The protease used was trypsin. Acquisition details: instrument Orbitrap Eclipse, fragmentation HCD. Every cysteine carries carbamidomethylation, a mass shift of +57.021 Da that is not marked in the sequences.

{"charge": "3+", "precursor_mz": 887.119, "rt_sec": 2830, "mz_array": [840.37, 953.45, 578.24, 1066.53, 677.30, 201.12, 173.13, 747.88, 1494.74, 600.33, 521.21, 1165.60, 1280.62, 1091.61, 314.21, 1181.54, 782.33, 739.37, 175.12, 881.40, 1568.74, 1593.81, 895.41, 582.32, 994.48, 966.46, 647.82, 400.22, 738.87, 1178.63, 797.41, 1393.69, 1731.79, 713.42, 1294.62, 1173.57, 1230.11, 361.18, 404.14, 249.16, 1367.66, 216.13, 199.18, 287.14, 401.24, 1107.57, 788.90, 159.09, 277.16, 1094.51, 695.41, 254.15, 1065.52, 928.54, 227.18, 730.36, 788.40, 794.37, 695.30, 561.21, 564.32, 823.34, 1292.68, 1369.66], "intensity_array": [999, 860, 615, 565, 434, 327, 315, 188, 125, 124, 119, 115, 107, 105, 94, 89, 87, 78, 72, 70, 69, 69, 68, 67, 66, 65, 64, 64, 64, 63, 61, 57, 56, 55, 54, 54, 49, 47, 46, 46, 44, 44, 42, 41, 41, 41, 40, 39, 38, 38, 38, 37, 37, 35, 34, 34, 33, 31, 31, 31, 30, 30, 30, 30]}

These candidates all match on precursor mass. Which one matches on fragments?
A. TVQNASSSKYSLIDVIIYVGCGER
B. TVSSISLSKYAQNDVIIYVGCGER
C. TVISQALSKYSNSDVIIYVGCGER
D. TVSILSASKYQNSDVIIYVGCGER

It is C, TVISQALSKYSNSDVIIYVGCGER. Looking at matched b and y ions, we get 17 for A, 16 for B, 28 for C and 21 for D.

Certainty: 0.99
Ions assigned: a_2+ = 173.13, y_1+ = 175.12, int. II-CO = 199.18, b_2+ = 201.12, int. SK = 216.13, int. II = 227.18, int. IY-CO = 249.16, int. IY = 277.16, y_2-NH3+ = 287.14, b_3+ = 314.21, y_3+ = 361.18, int. ISQA = 400.22, b_4+ = 401.24, int. SNSD = 404.14, y_4+ = 521.21, y_5-NH3+ = 561.21, y_5+ = 578.24, b_6-H2O+ = 582.32, b_6+ = 600.33, y_6+ = 677.30, b_7-H2O+ = 695.41, b_7+ = 713.42, b_14-H2O++ = 738.87, b_14-NH3++ = 739.37, b_14++ = 747.88, b_15-H2O++ = 788.40, b_15-NH3++ = 788.90, b_15++ = 797.41, y_7-NH3+ = 823.34, y_7+ = 840.37, b_9+ = 928.54, y_8+ = 953.45, y_9+ = 1066.53, b_10+ = 1091.61, y_10+ = 1165.60, y_21++ = 1173.57, b_11+ = 1178.63, y_22++ = 1230.11, y_11+ = 1280.62, b_12+ = 1292.68, y_12+ = 1367.66, b_14+ = 1494.74, y_14+ = 1568.74, b_15+ = 1593.81, y_15+ = 1731.79